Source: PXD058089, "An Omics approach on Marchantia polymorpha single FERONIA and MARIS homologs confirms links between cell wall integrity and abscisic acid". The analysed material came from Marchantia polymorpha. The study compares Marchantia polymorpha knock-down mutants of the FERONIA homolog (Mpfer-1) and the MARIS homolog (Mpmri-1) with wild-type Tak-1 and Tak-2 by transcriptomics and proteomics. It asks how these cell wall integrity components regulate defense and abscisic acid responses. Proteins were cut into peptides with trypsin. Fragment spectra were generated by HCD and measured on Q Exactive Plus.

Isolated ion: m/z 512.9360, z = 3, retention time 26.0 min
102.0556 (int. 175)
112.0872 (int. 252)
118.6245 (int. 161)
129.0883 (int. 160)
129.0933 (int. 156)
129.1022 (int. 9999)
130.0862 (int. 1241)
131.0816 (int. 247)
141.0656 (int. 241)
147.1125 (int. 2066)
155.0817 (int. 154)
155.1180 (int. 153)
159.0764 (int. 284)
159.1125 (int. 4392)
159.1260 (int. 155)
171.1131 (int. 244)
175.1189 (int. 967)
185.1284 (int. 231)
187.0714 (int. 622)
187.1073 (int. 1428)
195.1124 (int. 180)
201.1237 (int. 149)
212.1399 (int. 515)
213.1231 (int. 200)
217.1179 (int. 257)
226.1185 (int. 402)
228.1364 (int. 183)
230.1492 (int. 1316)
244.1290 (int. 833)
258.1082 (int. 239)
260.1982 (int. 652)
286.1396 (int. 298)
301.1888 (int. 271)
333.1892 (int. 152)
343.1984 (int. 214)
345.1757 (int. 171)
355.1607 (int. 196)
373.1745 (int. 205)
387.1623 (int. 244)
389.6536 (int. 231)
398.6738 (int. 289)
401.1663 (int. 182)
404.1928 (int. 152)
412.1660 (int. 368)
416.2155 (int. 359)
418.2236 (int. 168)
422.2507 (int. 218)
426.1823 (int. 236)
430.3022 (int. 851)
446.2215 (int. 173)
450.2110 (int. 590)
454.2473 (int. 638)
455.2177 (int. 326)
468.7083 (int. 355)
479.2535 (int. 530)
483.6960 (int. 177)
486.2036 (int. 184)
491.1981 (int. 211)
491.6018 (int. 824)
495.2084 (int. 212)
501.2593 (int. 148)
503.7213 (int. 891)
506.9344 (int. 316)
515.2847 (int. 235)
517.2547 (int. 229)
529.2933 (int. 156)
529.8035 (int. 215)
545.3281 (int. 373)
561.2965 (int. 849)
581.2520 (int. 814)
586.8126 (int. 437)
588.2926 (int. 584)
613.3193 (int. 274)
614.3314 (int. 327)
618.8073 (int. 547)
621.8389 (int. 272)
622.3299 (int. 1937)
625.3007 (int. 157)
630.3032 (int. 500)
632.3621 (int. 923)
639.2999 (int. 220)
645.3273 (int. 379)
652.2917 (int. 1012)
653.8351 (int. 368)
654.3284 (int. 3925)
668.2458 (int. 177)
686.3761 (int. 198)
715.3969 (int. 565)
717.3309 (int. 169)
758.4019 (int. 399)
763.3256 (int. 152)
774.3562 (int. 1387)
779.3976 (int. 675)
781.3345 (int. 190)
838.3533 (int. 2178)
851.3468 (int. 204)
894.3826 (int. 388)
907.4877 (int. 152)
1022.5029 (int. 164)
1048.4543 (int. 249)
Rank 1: KTDAVM(ox)LATAEDKK
Match confidence: probable
PTMs: oxidation on M6; Theoretical neutral mass: 1535.7865 Da; Precursor error: -0.2 ppm; Intensity explained: 44%; Bond coverage: 5 of 13; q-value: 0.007; Protein match: Uncharacterized protein (AXG93_2904s1000, A0A176VQC2); Protein positions: 105-118; Organism: Marchantia polymorpha; Precursor neutral mass: 1535.786 Da; Residues the ladder does not order: K1-T2, M6-K13
Annotated peaks: 102.0556: imm. E, 129.1022: y1-H2O, 130.0862: y1-NH3, 147.1125: y1, 187.1073: y3-NH3 2+, 212.1399: b2-H2O, 213.1231: b2-NH3, 230.1492: b2, 286.1396: int. DAV, 345.1757: b3, 416.2155: b4, 491.6018: parent-CH4SO 3+, 506.9344: parent-H2O 3+, 515.2847: b5, 529.2933: y10-CH4SO 2+, 561.2965: y10 2+, 622.3299: y12-CH4SO 2+, 645.3273: y12-H2O 2+, 654.3284: y12 2+
Another precursor seems to contribute: SVGEAMAM(ox)GR, charge 2, m/z 512.73; its peaks: 175.1189: y1, 244.1290: b3, 450.2110: y4, 581.2520: y5, 652.2917: y6, 781.3345: y7, 838.3533: y8